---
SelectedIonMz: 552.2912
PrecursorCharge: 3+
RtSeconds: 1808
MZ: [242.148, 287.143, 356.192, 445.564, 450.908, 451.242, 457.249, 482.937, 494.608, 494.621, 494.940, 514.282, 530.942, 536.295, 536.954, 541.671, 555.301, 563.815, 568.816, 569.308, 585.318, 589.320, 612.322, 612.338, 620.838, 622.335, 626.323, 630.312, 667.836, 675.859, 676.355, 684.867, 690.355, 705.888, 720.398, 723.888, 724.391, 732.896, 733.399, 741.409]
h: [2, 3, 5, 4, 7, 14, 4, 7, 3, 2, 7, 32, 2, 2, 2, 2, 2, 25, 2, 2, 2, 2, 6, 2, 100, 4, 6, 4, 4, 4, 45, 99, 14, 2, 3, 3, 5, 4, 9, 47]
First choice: [Acetyl]-MIQNVGNHLRRGFA
ID confidence: probable, 90%
Theoretical neutral mass: 1653.8522 Da; Precursor error: -0.2 ppm; Backbone bonds with an ion: 5 of 13; Source protein: Acyl-coenzyme A thioesterase 11 (Acot11, Q8VHQ9); Location: 1-14; Observed mass: 1653.852 Da; Residues the ladder does not order: G6-A14
Fragment annotation:
  514.28 y9++
  563.82 y10++
  620.84 y11++
  684.87 y12++
  741.41 y13++
  494.61 y13+++
  287.14 b2+
  589.32 y5-NH3+
  555.30 y10-NH3++
  612.32 y11-NH3++
  676.36 y12-NH3++
  732.90 y13-NH3++
  242.15 IQ internal
  356.19 IQN internal

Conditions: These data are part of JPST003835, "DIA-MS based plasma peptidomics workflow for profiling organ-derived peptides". The sample was taken from Mus musculus. Digestion protocol: none (no protease). Spectrometer: timsTOF HT.